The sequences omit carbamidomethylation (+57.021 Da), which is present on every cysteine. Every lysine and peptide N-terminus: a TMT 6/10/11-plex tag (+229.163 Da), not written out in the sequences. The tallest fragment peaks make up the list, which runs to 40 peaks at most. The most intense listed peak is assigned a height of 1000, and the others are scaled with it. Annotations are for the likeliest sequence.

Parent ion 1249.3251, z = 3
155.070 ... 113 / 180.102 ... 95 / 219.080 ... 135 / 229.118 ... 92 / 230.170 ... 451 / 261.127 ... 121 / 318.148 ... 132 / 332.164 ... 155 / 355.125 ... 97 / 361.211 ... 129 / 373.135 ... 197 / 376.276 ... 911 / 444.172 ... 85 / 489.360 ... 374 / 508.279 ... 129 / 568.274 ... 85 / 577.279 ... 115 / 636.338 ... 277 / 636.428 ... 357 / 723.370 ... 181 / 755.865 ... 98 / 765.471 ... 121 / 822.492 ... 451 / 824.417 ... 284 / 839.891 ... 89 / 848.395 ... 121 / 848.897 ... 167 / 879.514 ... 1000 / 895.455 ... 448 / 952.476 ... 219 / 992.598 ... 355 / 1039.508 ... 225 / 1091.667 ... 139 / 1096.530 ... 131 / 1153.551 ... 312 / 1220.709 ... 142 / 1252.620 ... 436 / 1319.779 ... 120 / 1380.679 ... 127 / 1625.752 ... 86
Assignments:
ion	m/z
int. M(+15.99)A	219.08
int. VE	229.12
cleaved tag	230.17
int. LM(+15.99)	261.13
int. M(+15.99)AV	318.15
int. ALM(+15.99)	332.16
int. QED-H2O	355.13
b1	361.21
int. QED	373.14
y1	376.28
int. QEDA	444.17
y2	489.36
b2	508.28
b3	636.34
y3	636.43
b4	723.37
y4	765.47
y5	822.49
b5	824.42
y6	879.51
b6	895.46
b7	952.48
y7	992.60
b8	1039.51
y8	1091.67
b9	1096.53
b10	1153.55
y9	1220.71
b11	1252.62
y10	1319.78
b12	1380.68
Top hit: MFQSTAGSGGVQEDALM(+15.99)AVSTLVEVLGGEFLK [firm, 99%]
Mods: oxidation on M17
Formula: C159[13C]8H271N37[15N]2O53S2
Error: +4.7 ppm
Share of listed intensity explained: 90%
Species: Homo sapiens
Measured neutral mass: 3744.953 Da
Stretches of unproven order: E13-L22

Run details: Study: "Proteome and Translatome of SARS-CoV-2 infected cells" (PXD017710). The sample originates from Homo sapiens. Sample conditions: run type: fraction series; material: cells; fraction: 7. Proteins were subjected to digestion with trypsin. The peptide ions were fragmented by HCD; the mass spectrometer was Q Exactive HF.